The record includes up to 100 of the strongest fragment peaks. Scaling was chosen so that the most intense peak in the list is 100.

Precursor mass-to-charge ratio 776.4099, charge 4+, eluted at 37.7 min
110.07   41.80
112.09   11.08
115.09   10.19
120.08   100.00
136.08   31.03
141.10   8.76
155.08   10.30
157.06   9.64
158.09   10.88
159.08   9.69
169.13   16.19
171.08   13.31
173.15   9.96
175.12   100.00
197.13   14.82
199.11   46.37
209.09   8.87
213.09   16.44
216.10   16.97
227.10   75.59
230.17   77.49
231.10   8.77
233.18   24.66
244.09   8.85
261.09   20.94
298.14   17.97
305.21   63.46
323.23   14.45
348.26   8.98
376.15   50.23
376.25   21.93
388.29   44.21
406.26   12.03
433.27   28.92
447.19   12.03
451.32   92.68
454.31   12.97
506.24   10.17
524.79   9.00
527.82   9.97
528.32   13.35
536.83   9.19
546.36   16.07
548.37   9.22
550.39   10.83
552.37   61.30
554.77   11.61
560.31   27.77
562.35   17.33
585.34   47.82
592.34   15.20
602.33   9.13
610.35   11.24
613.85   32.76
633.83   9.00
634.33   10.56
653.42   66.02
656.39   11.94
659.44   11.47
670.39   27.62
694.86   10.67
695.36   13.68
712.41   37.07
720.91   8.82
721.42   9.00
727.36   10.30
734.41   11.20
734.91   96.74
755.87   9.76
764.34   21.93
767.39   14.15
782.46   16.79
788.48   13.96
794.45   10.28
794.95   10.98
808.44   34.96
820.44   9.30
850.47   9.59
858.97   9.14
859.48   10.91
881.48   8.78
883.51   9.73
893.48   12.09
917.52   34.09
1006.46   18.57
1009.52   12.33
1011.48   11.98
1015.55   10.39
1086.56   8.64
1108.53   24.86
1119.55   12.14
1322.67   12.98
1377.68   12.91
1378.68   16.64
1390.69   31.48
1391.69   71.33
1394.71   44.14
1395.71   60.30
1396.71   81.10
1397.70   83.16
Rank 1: [+304.2071]-TK[+304.2071]SEN[+0.9840]GLEFTSSGSANTETTK[+304.2071]
Probability correct: 0.98
Mods: a TMTpro tag on the N-terminus, a TMTpro tag on K2, deamidation on N5 and a TMTpro tag on K21; Formula: C113[13C]21H219N27[15N]6O49; Mass error: -2.6 ppm; Share of listed intensity explained: 29%; Backbone bonds with an ion: 13 of 20; Neutral mass: 3101.610 Da
Annotated peaks: 120.08 [imm. F] | 734.91 [b8^2] | 451.32 [y1] | 653.42 [y3] | 305.21 [cleaved tag] | 552.37 [y2] | 585.34 [b5^2] | 808.44 [b9^2] | 613.85 [b6^2] | 670.39 [b7^2] | 216.10 [int GSA] | 782.46 [y4] | 1009.52 [b14-17^2] | 893.48 [b11-18^2] | 406.26 [b1] | 859.48 [b10^2 13C] | 527.82 [b4^2] | 883.51 [y5] | 858.97 [b10^2]

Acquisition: The sample is from Homo sapiens. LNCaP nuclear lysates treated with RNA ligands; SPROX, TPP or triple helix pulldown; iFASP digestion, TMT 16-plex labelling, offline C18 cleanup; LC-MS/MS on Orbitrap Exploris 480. Conditions of this sample: strain: LNCaP; material: nuclear lysate. The proteins were cleaved with trypsin. Mass spectrometer: Orbitrap Exploris 480. Fragmentation method: HCD.